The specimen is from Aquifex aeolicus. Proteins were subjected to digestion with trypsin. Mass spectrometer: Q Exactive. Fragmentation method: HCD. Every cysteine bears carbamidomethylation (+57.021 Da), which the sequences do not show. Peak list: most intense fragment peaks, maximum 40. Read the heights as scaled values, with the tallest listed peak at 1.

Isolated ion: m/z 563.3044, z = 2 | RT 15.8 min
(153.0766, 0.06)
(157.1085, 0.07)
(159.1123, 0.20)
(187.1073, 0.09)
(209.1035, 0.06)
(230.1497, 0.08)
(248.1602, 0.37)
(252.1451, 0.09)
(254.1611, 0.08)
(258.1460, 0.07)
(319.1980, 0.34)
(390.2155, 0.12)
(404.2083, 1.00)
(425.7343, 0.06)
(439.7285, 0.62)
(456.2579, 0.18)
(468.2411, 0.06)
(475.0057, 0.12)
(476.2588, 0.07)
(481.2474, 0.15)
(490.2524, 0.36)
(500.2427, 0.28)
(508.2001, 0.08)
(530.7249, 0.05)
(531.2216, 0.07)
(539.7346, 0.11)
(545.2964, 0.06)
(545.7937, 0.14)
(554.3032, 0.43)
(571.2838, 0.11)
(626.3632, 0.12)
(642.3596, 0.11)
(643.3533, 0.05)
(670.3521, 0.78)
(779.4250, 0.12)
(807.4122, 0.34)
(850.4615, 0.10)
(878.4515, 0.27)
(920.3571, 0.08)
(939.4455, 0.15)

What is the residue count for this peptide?
The peptide is 10 residues long.

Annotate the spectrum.
internal-HA (209.1035); y2-H2O (230.1497); y2 (248.1602); y3 (319.1980); b7++ (404.2083); b8++ (439.7285); y4 (456.2579); b9-H2O++ (481.2474); b9++ (490.2524); b4 (500.2427); parent-H2O++ (554.3032); b5 (571.2838); y6 (626.3632); a6 (642.3596); b6 (670.3521); b7 (807.4122); b8 (878.4515)

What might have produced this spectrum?
1) RVEDAVHATK (99%)

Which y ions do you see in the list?
y2, y3, y4 and y6.

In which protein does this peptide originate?
Chaperonin GroEL (groEL, O67943), residues 395 to 404.

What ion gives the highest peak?
Assignment for m/z 404.2083: b7++, i.e. the first 7 residues (RVEDAVH), charge 2+.